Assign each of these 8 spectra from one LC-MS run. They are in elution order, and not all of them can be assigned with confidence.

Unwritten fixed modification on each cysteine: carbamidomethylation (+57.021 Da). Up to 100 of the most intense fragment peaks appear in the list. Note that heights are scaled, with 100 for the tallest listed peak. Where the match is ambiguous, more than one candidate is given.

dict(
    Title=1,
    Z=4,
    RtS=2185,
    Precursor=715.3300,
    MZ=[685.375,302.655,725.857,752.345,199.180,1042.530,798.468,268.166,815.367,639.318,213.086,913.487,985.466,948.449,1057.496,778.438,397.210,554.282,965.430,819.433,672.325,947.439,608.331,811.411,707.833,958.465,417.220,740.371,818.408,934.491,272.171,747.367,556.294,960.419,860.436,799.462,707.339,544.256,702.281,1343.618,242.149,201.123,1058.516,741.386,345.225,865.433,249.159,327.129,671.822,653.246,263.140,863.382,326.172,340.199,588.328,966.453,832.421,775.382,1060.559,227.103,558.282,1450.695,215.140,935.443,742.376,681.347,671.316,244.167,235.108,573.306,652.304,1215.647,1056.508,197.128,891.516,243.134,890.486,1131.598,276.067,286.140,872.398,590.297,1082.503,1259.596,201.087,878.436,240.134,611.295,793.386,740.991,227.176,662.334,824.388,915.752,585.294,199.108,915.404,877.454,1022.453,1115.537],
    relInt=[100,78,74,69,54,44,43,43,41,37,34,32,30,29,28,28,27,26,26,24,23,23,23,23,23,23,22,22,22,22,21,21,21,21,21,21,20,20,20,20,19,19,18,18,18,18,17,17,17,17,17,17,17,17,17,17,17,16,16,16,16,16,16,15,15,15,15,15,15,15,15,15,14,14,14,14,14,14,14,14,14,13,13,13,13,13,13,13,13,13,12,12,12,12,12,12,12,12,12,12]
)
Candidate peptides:
1) IGNETHYIGFCDPSSHEDLPGWGLR at M+1	0.99
PTMs: only the fixed ones
Calculated mass: 2856.2926 Da
Protein's organism: Echinococcus multilocularis
Ions assigned: [(268.166, "internal-LPG"), (326.172, "internal-DLP"), (345.225, "y3"), (588.328, "y5"), (590.297, "y10++"), (652.304, "b6"), (685.375, "y6"), (725.857, "y13++"), (798.468, "y7"), (815.367, "b7"), (863.382, "y15++"), (913.487, "y8"), (915.404, "y24+++"), (965.430, "y17++"), (985.466, "b9"), (1042.530, "y9"), (1450.695, "y13")]

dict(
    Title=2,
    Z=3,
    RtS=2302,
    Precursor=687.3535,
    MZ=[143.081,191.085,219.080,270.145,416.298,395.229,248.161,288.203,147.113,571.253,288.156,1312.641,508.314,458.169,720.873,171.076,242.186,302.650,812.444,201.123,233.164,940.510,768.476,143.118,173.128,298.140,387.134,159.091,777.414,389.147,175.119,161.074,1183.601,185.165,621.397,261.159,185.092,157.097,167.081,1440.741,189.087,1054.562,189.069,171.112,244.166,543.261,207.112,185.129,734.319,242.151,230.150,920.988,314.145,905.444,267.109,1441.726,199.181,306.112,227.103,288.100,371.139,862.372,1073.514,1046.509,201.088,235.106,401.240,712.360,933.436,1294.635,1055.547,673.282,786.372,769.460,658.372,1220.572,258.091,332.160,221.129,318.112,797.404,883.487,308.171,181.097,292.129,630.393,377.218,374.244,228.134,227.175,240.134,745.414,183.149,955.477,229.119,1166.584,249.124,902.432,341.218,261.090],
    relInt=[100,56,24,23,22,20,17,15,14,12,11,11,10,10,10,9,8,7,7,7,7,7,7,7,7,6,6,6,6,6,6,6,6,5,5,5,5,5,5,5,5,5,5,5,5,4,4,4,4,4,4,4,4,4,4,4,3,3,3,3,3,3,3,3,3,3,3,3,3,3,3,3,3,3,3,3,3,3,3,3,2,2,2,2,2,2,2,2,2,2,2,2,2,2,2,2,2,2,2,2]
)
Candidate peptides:
1) SMSTVIKEENGDFLLFTK at M+1	0.99
PTMs: none
Calculated mass: 2058.0343 Da
Protein's organism: Echinococcus multilocularis
Ions assigned: [(147.113, "y1"), (191.085, "a2"), (219.080, "b2"), (230.150, "y2-H2O"), (248.161, "y2"), (270.145, "internal-STV-H2O"), (288.100, "b3-H2O"), (288.156, "internal-STV"), (306.112, "b3"), (374.244, "internal-FLL"), (377.218, "y3-H2O"), (389.147, "b4-H2O"), (395.229, "y3"), (401.240, "internal-STVI"), (508.314, "y4"), (621.397, "y5"), (712.360, "y12-NH3++"), (720.873, "y12++"), (777.414, "y13++"), (883.487, "y7"), (920.988, "y16++"), (940.510, "y8"), (1054.562, "y9"), (1166.584, "y10-NH3"), (1183.601, "y10"), (1294.635, "y11-H2O"), (1312.641, "y11"), (1440.741, "y12")]

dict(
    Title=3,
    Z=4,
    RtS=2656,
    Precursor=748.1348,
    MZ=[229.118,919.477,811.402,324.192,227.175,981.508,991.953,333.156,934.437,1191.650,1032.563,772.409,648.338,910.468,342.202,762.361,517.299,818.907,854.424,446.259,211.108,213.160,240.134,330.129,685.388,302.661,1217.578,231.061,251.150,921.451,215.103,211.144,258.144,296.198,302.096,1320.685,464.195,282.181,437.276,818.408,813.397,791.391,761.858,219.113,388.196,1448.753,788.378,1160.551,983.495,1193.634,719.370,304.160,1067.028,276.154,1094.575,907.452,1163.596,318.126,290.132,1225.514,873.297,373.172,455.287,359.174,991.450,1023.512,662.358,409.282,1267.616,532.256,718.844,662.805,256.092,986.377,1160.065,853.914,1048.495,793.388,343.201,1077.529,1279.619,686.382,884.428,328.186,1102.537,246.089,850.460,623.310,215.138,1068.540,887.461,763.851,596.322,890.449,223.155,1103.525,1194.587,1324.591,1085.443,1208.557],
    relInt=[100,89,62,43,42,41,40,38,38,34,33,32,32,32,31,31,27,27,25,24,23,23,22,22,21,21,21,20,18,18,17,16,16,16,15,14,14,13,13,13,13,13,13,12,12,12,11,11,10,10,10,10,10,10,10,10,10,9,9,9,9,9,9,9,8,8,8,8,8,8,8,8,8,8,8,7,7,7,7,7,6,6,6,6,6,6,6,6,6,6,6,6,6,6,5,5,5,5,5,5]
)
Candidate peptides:
1) EVILVDDASTMDHLKEPLAVYMAGLEK at M+2	0.99
PTMs: none
Calculated mass: 2986.5031 Da
Protein's organism: Echinococcus multilocularis
Ions assigned: [(211.108, "b2-H2O"), (229.118, "b2"), (258.144, "y2-H2O"), (276.154, "y2"), (282.181, "internal-PLA"), (302.096, "internal-DDA"), (324.192, "b3-H2O"), (328.186, "internal-LVD"), (330.129, "internal-VDD"), (342.202, "b3"), (437.276, "b4-H2O"), (446.259, "y4"), (455.287, "b4"), (517.299, "y5"), (596.322, "y11++"), (648.338, "y6"), (793.388, "y7-H2O"), (811.402, "y7"), (910.468, "y8"), (981.508, "y9"), (1023.512, "y18++"), (1067.028, "y19++"), (1094.575, "y10"), (1102.537, "y20++"), (1160.065, "y21++"), (1191.650, "y11"), (1208.557, "y22-H2O++"), (1217.578, "y22++"), (1320.685, "y12"), (1448.753, "y13")]

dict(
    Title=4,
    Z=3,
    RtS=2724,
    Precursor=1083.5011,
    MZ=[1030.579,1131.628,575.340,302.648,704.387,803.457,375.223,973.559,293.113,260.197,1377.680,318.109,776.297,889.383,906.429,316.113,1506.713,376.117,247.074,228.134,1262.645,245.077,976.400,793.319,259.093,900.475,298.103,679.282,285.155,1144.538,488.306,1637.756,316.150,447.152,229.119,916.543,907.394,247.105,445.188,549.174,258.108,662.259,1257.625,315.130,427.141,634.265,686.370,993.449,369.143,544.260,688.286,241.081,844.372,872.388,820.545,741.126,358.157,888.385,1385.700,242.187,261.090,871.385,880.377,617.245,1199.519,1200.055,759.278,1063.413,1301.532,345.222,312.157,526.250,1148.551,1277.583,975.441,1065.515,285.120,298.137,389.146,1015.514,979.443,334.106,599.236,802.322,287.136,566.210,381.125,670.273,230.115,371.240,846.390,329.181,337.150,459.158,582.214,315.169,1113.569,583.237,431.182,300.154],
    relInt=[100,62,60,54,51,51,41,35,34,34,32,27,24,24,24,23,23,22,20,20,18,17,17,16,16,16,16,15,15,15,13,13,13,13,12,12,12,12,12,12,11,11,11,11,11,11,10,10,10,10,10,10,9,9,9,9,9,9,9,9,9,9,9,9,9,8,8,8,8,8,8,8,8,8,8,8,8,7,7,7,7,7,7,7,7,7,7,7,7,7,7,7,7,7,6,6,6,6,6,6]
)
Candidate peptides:
1) LNGCYANLSGGTQGEAM(+15.99)EDMTGGLVESLDLK at M+2	0.90
PTMs: oxidation on M17
Calculated mass: 3245.4526 Da
Protein's organism: Echinococcus multilocularis
Ions assigned: [(228.134, "b2"), (229.119, "internal-VE"), (230.115, "internal-TQ"), (242.187, "y2-H2O"), (245.077, "internal-ED"), (247.074, "internal-DM"), (258.108, "internal-GEA"), (260.197, "y2"), (285.155, "b3"), (287.136, "internal-GTQ"), (298.137, "internal-VES-H2O"), (315.130, "internal-QGE"), (315.169, "internal-NLS"), (316.150, "internal-VES"), (329.181, "internal-TGGL"), (375.223, "y3"), (376.117, "internal-EDM"), (381.125, "internal-GCY"), (445.188, "b4"), (488.306, "y4"), (575.340, "y5"), (662.259, "b6-NH3"), (679.282, "b6"), (686.370, "y6-H2O"), (704.387, "y6"), (776.297, "b7-NH3"), (793.319, "b7"), (803.457, "y7"), (889.383, "b8-NH3"), (906.429, "b8"), (916.543, "y8"), (973.559, "y9"), (975.441, "b9-H2O"), (993.449, "b9"), (1030.579, "y10"), (1131.628, "y11"), (1262.645, "y12"), (1377.680, "y13"), (1506.713, "y14")]

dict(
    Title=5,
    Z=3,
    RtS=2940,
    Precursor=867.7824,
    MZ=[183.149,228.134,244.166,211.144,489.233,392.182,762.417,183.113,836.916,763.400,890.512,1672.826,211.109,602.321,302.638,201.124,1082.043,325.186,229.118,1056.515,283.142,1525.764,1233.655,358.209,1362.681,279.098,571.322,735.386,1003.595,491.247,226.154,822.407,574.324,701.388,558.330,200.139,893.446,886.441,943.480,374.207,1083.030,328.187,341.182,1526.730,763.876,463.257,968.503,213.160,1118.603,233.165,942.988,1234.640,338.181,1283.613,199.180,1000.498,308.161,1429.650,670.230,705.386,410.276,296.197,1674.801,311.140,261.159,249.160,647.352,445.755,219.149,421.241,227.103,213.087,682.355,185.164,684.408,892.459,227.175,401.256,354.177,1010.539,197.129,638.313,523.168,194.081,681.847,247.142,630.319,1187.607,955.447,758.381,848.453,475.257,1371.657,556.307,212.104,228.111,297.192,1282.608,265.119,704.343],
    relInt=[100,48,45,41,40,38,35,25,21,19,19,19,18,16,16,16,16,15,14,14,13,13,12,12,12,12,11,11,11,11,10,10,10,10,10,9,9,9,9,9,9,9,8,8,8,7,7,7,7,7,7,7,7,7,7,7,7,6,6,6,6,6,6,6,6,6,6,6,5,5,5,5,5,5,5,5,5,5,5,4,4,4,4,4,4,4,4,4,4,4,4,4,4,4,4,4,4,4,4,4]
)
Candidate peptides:
1) LNPIYDLVFYEDDIKGFSLNPK at M+1	0.99
PTMs: none
Calculated mass: 2599.3210 Da
Protein's organism: Echinococcus multilocularis
Ions assigned: [(200.139, "a2"), (211.109, "b2-NH3"), (226.154, "y2-H2O"), (228.134, "b2"), (244.166, "y2"), (297.192, "a3"), (308.161, "b3-NH3"), (325.186, "b3"), (328.187, "internal-DLV"), (341.182, "y3-NH3"), (358.209, "y3"), (374.207, "internal-PIY"), (392.182, "internal-IYD"), (421.241, "b4-NH3"), (445.755, "y8++"), (475.257, "internal-DLVF"), (489.233, "internal-PIYD"), (491.247, "internal-YDLV"), (523.168, "internal-YEDD"), (558.330, "y5"), (602.321, "internal-PIYDL"), (681.847, "y12++"), (701.388, "internal-PIYDLV"), (705.386, "y6"), (762.417, "y7"), (836.916, "y14++"), (886.441, "y15++"), (890.512, "y8"), (942.988, "y16++"), (1000.498, "y17++"), (1003.595, "y9"), (1056.515, "b18-H2O++"), (1082.043, "y18++"), (1118.603, "y10"), (1233.655, "y11"), (1362.681, "y12"), (1525.764, "y13"), (1672.826, "y14")]

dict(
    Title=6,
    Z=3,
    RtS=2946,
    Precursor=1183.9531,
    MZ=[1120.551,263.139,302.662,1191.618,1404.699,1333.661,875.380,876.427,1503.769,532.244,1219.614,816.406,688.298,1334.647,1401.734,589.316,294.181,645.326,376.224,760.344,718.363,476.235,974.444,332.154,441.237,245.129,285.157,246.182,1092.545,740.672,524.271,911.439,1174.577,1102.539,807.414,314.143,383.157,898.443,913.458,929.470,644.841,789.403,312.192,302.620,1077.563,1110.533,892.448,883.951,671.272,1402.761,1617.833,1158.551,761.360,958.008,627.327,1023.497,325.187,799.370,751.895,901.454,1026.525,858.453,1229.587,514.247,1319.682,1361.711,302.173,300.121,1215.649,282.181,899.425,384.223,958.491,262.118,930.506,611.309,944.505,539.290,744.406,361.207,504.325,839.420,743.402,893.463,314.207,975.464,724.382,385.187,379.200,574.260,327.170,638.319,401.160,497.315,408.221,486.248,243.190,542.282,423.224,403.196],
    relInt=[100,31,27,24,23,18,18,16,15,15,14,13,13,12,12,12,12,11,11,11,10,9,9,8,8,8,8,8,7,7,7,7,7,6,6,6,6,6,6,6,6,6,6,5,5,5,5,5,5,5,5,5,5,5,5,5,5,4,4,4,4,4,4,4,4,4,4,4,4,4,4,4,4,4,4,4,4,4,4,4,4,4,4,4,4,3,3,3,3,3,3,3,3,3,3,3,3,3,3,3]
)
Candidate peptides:
1) VYLKPQSNFNPITETSLIVANVPFSAEIDDVK at M+1	0.40
Ions assigned: [(245.129, "b2-H2O"), (246.182, "y2"), (262.118, "internal-NF"), (263.139, "b2"), (285.157, "internal-VAN"), (294.181, "internal-PIT-H2O"), (302.173, "internal-TSL"), (312.192, "internal-PIT"), (314.207, "internal-SLI"), (325.187, "internal-NPI"), (361.207, "y3"), (376.224, "b3"), (384.223, "internal-VANV"), (403.196, "internal-PFSA"), (441.237, "internal-PITE"), (476.235, "y4"), (504.325, "b4"), (539.290, "b9++"), (542.282, "internal-PITET"), (574.260, "internal-PQSNF"), (589.316, "y5"), (644.841, "b11++"), (645.326, "internal-PFSAEI"), (718.363, "y6"), (751.895, "b13++"), (789.403, "y7"), (807.414, "b14-H2O++"), (876.427, "y8"), (901.454, "b16-H2O++"), (930.506, "b8"), (958.008, "b17-H2O++"), (958.491, "b17-NH3++"), (1023.497, "y9"), (1077.563, "b9"), (1102.539, "y10-H2O"), (1120.551, "y10"), (1174.577, "b10-NH3"), (1191.618, "b10"), (1219.614, "y11"), (1333.661, "y12"), (1404.699, "y13"), (1503.769, "y14")]

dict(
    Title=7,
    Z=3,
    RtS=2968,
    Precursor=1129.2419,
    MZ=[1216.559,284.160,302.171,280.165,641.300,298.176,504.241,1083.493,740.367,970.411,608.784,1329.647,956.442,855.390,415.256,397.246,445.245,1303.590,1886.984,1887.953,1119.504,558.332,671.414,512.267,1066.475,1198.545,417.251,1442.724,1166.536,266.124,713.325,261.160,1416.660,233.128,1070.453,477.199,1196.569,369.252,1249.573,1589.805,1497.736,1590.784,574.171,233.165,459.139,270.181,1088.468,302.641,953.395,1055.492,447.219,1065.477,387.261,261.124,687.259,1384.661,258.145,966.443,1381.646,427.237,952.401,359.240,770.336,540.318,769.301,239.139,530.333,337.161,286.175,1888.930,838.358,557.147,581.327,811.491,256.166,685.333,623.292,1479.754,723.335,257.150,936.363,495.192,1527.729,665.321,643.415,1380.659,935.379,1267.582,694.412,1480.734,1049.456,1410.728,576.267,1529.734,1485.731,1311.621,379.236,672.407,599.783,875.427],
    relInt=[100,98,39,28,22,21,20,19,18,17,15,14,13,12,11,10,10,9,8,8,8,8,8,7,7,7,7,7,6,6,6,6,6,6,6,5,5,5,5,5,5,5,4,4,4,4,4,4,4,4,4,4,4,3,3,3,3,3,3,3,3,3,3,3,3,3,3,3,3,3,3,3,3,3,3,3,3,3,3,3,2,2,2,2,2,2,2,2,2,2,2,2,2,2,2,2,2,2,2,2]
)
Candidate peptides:
1) STILPSLVDNNDDIPSLFLLPYTDVHGGGGEK at M+2	0.99
PTMs: none
Calculated mass: 3382.6933 Da
Protein's organism: Echinococcus multilocularis
Ions assigned: [(233.128, "internal-PY-CO"), (233.165, "internal-LF-CO"), (258.145, "y2-H2O"), (261.124, "internal-PY"), (261.160, "internal-LF"), (280.165, "internal-LPS-H2O"), (284.160, "b3-H2O"), (298.176, "internal-LPS"), (302.171, "b3"), (387.261, "a4"), (397.246, "b4-H2O"), (415.256, "b4"), (445.245, "internal-PSLF"), (447.219, "y5"), (477.199, "internal-PYTD"), (504.241, "y6"), (558.332, "internal-PSLFL"), (576.267, "internal-PYTDV"), (581.327, "b6-H2O"), (599.783, "y12-H2O++"), (608.784, "y12++"), (623.292, "y7-H2O"), (641.300, "y7"), (665.321, "y13++"), (671.414, "internal-PSLFLL"), (694.412, "b7-H2O"), (713.325, "internal-PYTDVH"), (723.335, "y8-NH3"), (740.367, "y8"), (811.491, "b8"), (838.358, "y9-NH3"), (855.390, "y9"), (956.442, "y10"), (1119.504, "y11"), (1198.545, "y12-H2O"), (1216.559, "y12"), (1311.621, "y13-H2O"), (1329.647, "y13"), (1384.661, "b13"), (1442.724, "y14"), (1480.734, "b14-NH3"), (1497.736, "b14"), (1589.805, "y15"), (1886.984, "y18")]

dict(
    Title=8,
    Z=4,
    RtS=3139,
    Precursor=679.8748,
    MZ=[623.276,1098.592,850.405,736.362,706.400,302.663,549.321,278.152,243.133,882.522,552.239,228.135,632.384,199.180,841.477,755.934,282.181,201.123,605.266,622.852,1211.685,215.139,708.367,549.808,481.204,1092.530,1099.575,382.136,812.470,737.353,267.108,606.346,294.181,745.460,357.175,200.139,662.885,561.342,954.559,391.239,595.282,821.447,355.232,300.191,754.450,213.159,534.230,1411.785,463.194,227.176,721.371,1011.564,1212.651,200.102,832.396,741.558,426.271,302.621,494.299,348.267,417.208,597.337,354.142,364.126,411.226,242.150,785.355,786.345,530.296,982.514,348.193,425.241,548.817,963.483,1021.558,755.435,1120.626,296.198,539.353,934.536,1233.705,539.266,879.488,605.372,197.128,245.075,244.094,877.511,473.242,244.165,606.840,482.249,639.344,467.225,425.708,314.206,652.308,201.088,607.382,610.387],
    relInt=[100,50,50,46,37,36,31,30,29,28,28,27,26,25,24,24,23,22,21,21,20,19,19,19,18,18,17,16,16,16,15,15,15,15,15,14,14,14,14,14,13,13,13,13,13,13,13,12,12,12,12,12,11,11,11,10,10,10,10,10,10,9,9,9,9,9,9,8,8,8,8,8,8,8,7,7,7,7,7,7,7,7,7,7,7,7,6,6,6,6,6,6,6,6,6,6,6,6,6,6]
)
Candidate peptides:
1) EHDVAAINLEIVSLISEHIAGLIMK at M+1	0.99
PTMs: none
Calculated mass: 2714.4677 Da
Protein's organism: Echinococcus multilocularis
Ions assigned: [(199.180, "internal-LI-CO"), (200.139, "internal-IN-CO"), (201.123, "internal-SL"), (213.159, "internal-IV"), (215.139, "internal-LE-CO"), (227.176, "internal-LI"), (228.135, "internal-IN"), (242.150, "internal-VAA"), (243.133, "internal-LE"), (267.108, "b2"), (278.152, "y2"), (282.181, "internal-IVS-H2O"), (296.198, "internal-SLI-H2O"), (300.191, "internal-IVS"), (314.206, "internal-SLI"), (354.142, "a3"), (355.232, "internal-VAAI"), (357.175, "internal-NLE"), (364.126, "b3-H2O"), (382.136, "b3"), (391.239, "y3"), (425.708, "b8++"), (463.194, "b4-H2O"), (467.225, "internal-ISEH"), (473.242, "b9-H2O++"), (481.204, "b4"), (482.249, "b9++"), (534.230, "b5-H2O"), (549.808, "y10++"), (552.239, "b5"), (561.342, "y5"), (595.282, "a6"), (597.337, "y11-H2O++"), (605.266, "b6-H2O"), (606.346, "y11++"), (623.276, "b6"), (632.384, "y6"), (662.885, "y12++"), (706.400, "y13++"), (708.367, "a7"), (736.362, "b7"), (745.460, "y7"), (755.934, "y14++"), (812.470, "y15++"), (832.396, "b8-H2O"), (850.405, "b8"), (882.522, "y8"), (963.483, "b9"), (1011.564, "y9"), (1092.530, "b10"), (1098.592, "y10"), (1211.685, "y11"), (1411.785, "y13")]

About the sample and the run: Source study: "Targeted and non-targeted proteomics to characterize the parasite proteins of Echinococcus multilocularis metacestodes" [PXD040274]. Source species: Echinococcus multilocularis. Conditions of this sample: material: metacestode vesicle tissue; method: nanoLC C18, Q Exactive, data-dependent label-free. Peptides were generated by digestion with trypsin. The peptide ions were fragmented by HCD.